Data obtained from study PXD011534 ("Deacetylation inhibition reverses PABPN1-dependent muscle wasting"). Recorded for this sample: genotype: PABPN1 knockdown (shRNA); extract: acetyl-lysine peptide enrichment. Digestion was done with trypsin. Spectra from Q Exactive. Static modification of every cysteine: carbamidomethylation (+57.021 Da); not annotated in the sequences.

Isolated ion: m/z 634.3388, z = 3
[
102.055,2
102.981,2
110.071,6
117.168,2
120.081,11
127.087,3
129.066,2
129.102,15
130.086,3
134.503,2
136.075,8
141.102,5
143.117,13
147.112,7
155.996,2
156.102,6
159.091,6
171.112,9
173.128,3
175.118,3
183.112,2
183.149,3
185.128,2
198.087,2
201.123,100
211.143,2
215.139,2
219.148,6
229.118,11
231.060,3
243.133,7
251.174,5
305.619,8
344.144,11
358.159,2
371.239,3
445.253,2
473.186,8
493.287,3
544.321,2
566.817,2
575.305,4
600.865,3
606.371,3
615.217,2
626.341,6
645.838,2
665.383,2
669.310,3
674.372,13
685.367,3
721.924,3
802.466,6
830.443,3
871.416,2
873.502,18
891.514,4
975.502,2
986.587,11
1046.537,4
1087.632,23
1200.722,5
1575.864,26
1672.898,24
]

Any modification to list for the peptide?
Yes, modified as follows: acetylation on K14.

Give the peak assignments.
m/z 147.11: y1 +K
m/z 575.31: y4 +EK(ac)E
m/z 674.37: y5 +V
m/z 802.47: y6 +K
m/z 873.50: y7 +A
m/z 986.59: y8 +L
m/z 1087.63: y9 +T
m/z 544.32: y9(2+)
m/z 1200.72: y10 +L
m/z 600.87: y10(2+)
m/z 665.38: y11(2+) +E
m/z 721.92: y12(2+) +L
m/z 1672.90: y14 +DD
m/z 229.12: b2 +DI
m/z 344.14: b3 +D
m/z 129.10: y1-H2O
m/z 130.09: y1-NH3
m/z 201.12: a2
m/z 185.13: int(LA)
m/z 215.14: int(LT)
m/z 231.06: int(DD)
m/z 243.13: int(LE)
m/z 358.16: int(DLE)
m/z 473.19: int(DDLE)
m/z 102.06: imm. E
m/z 143.12: imm. K(ac)

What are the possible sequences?
DIDDLELTLAKVEK(ac)EK
Conf.: almost certain, 99%
Other contenders: nothing close

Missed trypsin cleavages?
Uncut after K11; total 1.